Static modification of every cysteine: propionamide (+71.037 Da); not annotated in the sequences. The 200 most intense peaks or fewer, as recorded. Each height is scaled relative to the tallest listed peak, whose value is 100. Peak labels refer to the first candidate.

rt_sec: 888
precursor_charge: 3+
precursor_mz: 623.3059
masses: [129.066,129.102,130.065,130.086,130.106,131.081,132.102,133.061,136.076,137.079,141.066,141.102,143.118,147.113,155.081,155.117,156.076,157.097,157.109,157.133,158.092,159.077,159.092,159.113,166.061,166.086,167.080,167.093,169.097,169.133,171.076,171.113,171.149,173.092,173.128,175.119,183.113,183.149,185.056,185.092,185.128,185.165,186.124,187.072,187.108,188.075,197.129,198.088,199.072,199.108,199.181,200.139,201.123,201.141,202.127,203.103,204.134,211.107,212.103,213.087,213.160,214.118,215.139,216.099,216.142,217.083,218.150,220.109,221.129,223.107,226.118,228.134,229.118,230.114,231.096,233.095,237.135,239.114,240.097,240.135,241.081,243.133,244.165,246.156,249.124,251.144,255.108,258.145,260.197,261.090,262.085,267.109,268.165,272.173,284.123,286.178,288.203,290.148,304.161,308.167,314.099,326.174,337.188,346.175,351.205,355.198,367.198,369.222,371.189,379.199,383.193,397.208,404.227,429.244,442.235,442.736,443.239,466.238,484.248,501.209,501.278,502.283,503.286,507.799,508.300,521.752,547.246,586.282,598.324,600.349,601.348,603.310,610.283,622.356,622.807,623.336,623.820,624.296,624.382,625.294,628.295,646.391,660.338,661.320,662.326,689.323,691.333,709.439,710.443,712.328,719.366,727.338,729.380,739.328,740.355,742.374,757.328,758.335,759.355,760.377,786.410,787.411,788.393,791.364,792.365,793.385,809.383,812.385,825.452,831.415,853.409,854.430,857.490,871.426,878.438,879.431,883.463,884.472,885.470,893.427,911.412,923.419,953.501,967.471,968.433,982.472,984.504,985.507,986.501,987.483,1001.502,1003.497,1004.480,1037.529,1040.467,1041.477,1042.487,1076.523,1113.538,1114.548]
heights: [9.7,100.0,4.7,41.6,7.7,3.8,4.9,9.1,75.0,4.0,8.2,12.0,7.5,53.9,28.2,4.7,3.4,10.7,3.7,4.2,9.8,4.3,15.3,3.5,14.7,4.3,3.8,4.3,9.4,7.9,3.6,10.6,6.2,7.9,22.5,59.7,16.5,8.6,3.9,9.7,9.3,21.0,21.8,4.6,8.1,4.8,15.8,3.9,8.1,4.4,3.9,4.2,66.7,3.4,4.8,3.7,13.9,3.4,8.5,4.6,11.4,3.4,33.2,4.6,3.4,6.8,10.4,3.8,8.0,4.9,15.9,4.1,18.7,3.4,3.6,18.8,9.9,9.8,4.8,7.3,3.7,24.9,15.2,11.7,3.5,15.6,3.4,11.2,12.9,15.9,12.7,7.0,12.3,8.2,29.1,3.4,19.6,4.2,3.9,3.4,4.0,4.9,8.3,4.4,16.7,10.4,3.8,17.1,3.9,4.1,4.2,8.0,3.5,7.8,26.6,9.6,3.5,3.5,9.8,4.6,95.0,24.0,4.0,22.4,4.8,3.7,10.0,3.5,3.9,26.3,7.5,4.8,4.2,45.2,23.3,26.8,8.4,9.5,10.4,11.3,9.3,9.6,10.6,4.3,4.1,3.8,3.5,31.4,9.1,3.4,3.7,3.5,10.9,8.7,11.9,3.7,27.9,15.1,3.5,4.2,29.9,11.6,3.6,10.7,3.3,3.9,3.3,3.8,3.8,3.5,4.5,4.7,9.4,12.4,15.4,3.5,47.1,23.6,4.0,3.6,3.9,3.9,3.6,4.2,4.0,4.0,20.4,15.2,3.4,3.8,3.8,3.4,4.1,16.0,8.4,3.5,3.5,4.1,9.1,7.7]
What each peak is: 175.12 -> y1 +R, 404.23 -> y3 +QT, 501.28 -> y4 +P, 251.14 -> y4^2+, 600.35 -> y5 +V, 729.38 -> y6 +E, 786.41 -> y7 +G, 883.46 -> y8 +P, 442.24 -> y8^2+, 229.12 -> b2 +EV, 326.17 -> b3 +P, 383.19 -> b4 +G, 157.11 -> y1-18, 158.09 -> y1-17, 484.25 -> y4-17, 211.11 -> b2-18, 201.12 -> a2, 355.20 -> a4, 240.14 -> int(GLS-18), 258.15 -> int(GLS), 268.17 -> int(PGL), 284.12 -> int(EPG), 202.13 -> a2 isotope, 442.74 -> y8^2+ isotope, 443.24 -> y8^2+ 2nd isotope, 502.28 -> y4 isotope, 503.29 -> y4 2nd isotope, 601.35 -> y5 isotope, 787.41 -> y7 isotope, 884.47 -> y8 isotope, 885.47 -> y8 2nd isotope
Assignment: EVPGLSGSEEPGEVPQTR
Confidence: high
PTMs: none | Chemical formula: C78H126N22O31 | Monoisotopic mass: 1866.8959 Da | Precursor mass error: -0.0 ppm | Explained intensity: 26% | Cleavages seen: 10 of 17 | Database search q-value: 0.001 | Protein's organism: Homo sapiens | Observed mass: 1866.896 Da

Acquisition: The sample originates from Homo sapiens. The digestion used trypsin. Setup: Q Exactive, HCD.